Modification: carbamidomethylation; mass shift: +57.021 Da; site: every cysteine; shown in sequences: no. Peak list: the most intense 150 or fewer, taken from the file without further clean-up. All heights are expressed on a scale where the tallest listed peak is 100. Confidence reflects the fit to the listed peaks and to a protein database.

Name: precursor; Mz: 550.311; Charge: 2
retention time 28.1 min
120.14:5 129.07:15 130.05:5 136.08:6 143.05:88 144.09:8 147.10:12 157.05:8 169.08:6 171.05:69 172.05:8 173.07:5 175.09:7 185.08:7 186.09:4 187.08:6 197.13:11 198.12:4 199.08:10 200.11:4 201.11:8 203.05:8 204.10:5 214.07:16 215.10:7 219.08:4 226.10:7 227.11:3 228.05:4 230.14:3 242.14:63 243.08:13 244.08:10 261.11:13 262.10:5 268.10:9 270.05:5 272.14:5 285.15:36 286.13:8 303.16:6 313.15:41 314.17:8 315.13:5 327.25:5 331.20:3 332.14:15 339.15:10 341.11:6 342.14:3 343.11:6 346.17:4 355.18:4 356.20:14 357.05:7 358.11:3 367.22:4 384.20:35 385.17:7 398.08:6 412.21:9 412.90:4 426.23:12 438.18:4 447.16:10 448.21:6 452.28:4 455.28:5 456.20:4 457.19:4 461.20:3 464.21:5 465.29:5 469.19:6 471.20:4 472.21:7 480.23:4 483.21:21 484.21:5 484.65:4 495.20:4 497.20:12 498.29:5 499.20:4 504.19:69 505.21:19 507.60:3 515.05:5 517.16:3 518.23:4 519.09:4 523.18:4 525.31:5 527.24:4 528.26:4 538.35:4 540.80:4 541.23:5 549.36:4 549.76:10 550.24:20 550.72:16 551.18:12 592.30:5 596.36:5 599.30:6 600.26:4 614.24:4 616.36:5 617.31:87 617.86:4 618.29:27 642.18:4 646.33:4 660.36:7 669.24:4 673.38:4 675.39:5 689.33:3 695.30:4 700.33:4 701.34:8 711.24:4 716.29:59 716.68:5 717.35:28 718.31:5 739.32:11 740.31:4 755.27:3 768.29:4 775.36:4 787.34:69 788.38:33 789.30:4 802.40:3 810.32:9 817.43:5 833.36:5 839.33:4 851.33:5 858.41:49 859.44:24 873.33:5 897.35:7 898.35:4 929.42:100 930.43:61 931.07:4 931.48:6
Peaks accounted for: 147.10 -> y_1+, 261.11 -> y_2+, 332.14 -> y_3+, 447.16 -> y_4+, 504.19 -> y_5+, 617.31 -> y_6+, 716.29 -> y_7+, 787.34 -> y_8+, 858.41 -> y_9+, 929.42 -> y_10+, 171.05 -> b_2+, 242.14 -> b_3+, 313.15 -> b_4+, 384.20 -> b_5+, 483.21 -> b_6+, 596.36 -> b_7+, 768.29 -> b_9+, 839.33 -> b_10+, 129.07 -> y_1-H2O+, 599.30 -> y_6-H2O+, 143.05 -> a_2+, 214.07 -> a_3+, 285.15 -> a_4+, 356.20 -> a_5+, 385.17 -> b_5+ M+1, 484.21 -> b_6+ M+1, 505.21 -> y_5+ M+1, 788.38 -> y_8+ M+1, 859.44 -> y_9+ M+1, 930.43 -> y_10+ M+1
Candidate sequences: {"AVAAAVLGDANK": "99%"}
Chemical formula: C47H82N14O16
Calculated monoisotopic mass: 1098.6033 Da
Explained intensity: 59%
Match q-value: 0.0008
Observed mass: 1098.607 Da
Order not shown by the fragments: A1-V2

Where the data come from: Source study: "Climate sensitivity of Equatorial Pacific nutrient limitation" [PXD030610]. Experimental condition: organism: marine plankton community; material: filtered near-surface seawater particles. The protease here was trypsin. Which instrument? Orbitrap Fusion. Expect fragment mass errors of up to 0.5 m/z.